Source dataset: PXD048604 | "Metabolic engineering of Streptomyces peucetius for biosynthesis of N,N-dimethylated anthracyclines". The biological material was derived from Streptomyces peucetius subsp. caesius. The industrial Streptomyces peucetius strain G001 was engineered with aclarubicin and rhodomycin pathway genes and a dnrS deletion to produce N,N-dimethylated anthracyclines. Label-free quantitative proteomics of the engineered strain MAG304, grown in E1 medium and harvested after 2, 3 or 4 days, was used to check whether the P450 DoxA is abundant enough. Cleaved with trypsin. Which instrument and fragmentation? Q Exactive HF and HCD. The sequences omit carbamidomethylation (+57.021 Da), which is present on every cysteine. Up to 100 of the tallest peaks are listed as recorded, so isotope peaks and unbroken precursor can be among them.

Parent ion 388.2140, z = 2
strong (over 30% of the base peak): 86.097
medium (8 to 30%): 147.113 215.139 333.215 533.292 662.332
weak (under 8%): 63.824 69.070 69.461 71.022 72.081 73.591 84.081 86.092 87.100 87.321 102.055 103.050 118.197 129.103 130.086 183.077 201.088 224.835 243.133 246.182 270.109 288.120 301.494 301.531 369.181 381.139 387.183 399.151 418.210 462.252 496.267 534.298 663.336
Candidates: {"IEAESVK": "almost certain, 99%"}
Molecular formula: C33H58N8O13; Monoisotopic mass: 774.4123 Da; Mass error: +1.4 ppm; Explained intensity: 83%; Bonds covered: 6 of 6; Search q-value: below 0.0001; Protein's organism: Streptomyces peucetius; Measured neutral mass: 774.413 Da
Peak assignments: [(72.081, "V immonium"), (84.081, "K-NH3 immonium"), (86.097, "L/I immonium"), (87.100, "L/I immonium isotope"), (102.055, "E immonium"), (129.103, "y1-H2O+"), (130.086, "y1-NH3+"), (147.113, "y1+"), (183.077, "internal-EA-H2O"), (201.088, "internal-EA"), (215.139, "a2+"), (243.133, "b2+"), (246.182, "y2+"), (270.109, "internal-AES-H2O"), (288.120, "internal-AES"), (333.215, "y3+"), (462.252, "y4+"), (533.292, "y5+"), (534.298, "y5+ isotope"), (662.332, "y6+"), (663.336, "y6+ isotope")]